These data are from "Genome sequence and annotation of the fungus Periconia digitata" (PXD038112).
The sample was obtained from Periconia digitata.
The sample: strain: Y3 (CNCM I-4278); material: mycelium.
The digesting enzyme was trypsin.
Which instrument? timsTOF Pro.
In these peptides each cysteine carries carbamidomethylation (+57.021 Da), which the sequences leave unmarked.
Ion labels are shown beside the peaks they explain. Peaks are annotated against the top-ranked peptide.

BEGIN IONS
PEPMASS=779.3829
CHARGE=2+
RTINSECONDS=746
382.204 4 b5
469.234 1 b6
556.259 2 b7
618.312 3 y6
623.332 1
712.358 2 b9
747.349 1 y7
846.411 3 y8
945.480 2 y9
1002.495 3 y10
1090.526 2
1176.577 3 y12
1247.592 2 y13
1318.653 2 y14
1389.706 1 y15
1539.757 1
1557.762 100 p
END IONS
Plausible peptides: {"PAAAASSGVVESESAPK": "secure, 99%"}
Mods: none | Theoretical neutral mass: 1556.7682 Da | Share of listed intensity explained: 97% | Bond coverage: 10 of 16 | Taxon: Periconia digitata | Measured neutral mass: 1556.751 Da | Order taken from the database: P1-A2, S12-K17